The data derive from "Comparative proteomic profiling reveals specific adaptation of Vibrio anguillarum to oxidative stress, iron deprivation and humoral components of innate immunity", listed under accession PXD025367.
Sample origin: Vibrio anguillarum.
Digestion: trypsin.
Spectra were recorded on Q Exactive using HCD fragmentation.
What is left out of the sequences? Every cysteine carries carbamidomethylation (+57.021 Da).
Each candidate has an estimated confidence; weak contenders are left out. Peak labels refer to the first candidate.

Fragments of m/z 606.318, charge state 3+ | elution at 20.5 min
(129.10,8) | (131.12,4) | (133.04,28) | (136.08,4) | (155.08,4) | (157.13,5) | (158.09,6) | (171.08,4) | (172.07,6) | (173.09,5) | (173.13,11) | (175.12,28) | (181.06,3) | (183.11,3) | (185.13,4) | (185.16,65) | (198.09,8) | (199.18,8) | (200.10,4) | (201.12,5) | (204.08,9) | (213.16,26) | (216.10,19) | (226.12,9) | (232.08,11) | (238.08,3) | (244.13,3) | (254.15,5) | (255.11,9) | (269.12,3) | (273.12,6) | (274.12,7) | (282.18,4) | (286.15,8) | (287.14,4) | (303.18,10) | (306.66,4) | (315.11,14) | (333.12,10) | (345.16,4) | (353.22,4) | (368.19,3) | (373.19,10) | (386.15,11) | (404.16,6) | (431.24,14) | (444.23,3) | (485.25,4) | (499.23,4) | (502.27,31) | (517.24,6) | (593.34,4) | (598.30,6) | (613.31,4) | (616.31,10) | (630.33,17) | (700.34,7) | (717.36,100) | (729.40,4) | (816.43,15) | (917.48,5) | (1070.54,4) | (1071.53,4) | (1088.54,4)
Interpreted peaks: imm. C(cam) 133.04; AT-H2O internal 155.08; AL-CO internal 157.13; y1-NH3+ 158.09; GN internal 172.07; AT internal 173.09; TV-CO internal 173.13; y1+ 175.12; TV-H2O internal 183.11; AL internal 185.13; a2+ 185.16; NT-H2O internal 198.09; QA internal 200.10; TV internal 201.12; CA-CO internal 204.08; b2+ 213.16; NT internal 216.10; ATA-H2O internal 226.12; CA internal 232.08; ATA internal 244.13; GNT-H2O internal 255.11; SQA-H2O internal 269.12; GNT internal 273.12; LC internal 274.12; y2-NH3+ 286.15; SQA internal 287.14; y2+ 303.18; CAT-H2O internal 315.11; CAT internal 333.12; LCA internal 345.16; b3+ 373.19; CATA internal 404.16; y3+ 431.24; b4+ 444.23; y4-NH3+ 485.25; y4+ 502.27; b6-H2O+ 598.30; y5-NH3+ 613.31; b6+ 616.31; y5+ 630.33; y6-NH3+ 700.34; y6+ 717.36; b7+ 729.40; y7+ 816.43; y8+ 917.48; y10-H2O+ 1070.54; y10-NH3+ 1071.53; y10+ 1088.54
Ranking:
1. VLCATALGNTVSQAQQR, high
Modified residues: only the fixed ones; Chemical formula: C74H129N25O26S; Theoretical neutral mass: 1815.9261 Da; Matched intensity: 88%; Cleavages seen: 13 of 16; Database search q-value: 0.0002; Organism: Vibrio anguillarum; Stretches of unproven order: V1-L2, T5-A6, G8-N9